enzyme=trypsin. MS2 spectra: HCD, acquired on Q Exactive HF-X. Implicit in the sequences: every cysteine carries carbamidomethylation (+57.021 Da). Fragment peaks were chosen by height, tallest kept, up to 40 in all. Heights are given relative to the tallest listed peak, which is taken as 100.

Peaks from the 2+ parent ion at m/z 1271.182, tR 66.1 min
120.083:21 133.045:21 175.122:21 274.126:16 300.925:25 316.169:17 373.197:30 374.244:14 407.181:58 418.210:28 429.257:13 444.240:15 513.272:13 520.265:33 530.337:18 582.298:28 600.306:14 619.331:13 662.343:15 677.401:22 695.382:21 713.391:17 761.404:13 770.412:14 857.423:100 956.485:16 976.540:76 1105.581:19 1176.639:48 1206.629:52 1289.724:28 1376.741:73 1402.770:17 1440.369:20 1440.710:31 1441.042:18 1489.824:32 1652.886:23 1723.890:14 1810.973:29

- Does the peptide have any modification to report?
  No, there is none to report.

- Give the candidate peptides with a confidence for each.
  1) SLATASSISAYLGITEPAMFGVNLK (confident, 99%)

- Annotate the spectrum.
  y9: 976.540
y13: 1376.741
int(AMFG): 407.181
y11: 1206.629
y14: 1489.824
y17: 1810.973
int(FGVN): 418.210
y15: 1652.886
y6: 677.401
imm. F: 120.083
y10: 1105.581
y5: 530.337
b8-18: 713.391
y3: 374.244
b7-18: 600.306
b6-18: 513.272

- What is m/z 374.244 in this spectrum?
  At m/z 374.244: y3, corresponding to the last 3 residues (NLK), charge 1+.

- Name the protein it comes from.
  protein-N(pi)-phosphohistidine--sucrose phosphotransferase (RAK27_02515, A0AAW9JMA3, Carnobacterium maltaromaticum), residues 375 to 399.